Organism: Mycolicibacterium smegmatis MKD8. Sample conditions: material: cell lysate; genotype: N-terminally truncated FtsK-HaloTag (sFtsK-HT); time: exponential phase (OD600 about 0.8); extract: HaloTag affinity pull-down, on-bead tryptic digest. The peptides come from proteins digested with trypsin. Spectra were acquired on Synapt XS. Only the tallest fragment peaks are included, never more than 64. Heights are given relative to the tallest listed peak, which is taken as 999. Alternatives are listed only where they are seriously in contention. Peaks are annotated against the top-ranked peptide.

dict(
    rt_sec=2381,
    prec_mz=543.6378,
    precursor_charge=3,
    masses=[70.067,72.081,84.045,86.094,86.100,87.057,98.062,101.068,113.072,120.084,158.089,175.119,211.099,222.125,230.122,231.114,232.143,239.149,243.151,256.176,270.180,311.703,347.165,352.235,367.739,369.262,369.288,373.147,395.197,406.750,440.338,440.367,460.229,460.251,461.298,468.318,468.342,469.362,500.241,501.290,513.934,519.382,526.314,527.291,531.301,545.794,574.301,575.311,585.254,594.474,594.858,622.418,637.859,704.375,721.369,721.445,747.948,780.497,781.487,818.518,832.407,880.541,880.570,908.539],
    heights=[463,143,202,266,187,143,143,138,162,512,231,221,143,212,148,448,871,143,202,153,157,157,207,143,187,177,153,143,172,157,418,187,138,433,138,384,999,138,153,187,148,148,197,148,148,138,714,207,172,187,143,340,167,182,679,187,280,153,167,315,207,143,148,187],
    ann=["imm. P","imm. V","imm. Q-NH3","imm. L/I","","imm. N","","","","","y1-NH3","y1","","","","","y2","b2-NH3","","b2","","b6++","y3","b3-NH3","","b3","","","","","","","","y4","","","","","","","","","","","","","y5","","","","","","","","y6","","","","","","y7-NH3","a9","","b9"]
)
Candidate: VRLVPGTGQFNLDGR
How sure: 99%
Not ruled out: n/a
Modified residues: none
Elemental formula: C71H117N23O21
Theoretical neutral mass: 1627.8794 Da
Mass error: +7.4 ppm
Cleavages seen: 9 of 14
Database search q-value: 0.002
Stretches of unproven order: V1-R2, V4-G6, T7-Q9